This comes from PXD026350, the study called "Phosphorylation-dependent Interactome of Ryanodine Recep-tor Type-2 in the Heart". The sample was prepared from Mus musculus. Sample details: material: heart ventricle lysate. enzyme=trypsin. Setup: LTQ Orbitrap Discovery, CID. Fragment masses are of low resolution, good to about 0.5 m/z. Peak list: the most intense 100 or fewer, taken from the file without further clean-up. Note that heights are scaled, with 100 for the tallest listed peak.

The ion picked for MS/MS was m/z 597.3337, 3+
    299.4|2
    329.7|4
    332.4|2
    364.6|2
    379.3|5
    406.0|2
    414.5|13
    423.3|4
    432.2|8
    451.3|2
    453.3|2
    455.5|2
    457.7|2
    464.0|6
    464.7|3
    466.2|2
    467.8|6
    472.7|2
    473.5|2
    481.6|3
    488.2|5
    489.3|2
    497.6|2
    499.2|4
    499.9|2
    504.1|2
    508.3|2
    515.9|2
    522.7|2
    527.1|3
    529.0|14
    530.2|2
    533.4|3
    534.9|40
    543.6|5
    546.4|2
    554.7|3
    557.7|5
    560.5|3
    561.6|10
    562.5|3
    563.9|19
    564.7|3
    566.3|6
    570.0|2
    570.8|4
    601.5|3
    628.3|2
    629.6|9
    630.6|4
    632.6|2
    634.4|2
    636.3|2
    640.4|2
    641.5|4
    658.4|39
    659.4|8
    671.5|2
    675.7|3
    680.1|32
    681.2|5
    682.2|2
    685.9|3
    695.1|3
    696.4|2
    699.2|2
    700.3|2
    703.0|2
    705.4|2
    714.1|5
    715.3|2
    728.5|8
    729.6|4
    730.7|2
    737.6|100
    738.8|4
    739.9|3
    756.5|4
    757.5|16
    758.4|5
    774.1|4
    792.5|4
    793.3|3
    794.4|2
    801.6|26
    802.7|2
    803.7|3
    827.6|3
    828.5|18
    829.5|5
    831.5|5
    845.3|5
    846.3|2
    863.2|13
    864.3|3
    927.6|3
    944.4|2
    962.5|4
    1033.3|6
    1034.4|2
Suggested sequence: TSKDTTASAVAVGLRQGK
Certainty: very strong
Error: +5.5 ppm
Matched intensity: 48%
Bond coverage: 10 of 17
Protein match: Trifunctional enzyme subunit alpha, mitochondrial (Hadha, Q8BMS1)
Protein's organism: Mus musculus
Stretches of unproven order: T6-A9, G13-L14, R15-K18
Fragment assignments: 488.2 is y4, 658.4 is y6, 757.5 is y7, 828.5 is y8, 927.6 is y9, 629.6 is y13++, 680.1 is y14++, 737.6 is y15++, 801.6 is y16++, 563.9 is y17+++, 962.5 is b10, 728.5 is y15-H2O++, 489.3 is y4 M+1, 659.4 is y6 M+1, 758.4 is y7 M+1, 829.5 is y8 M+1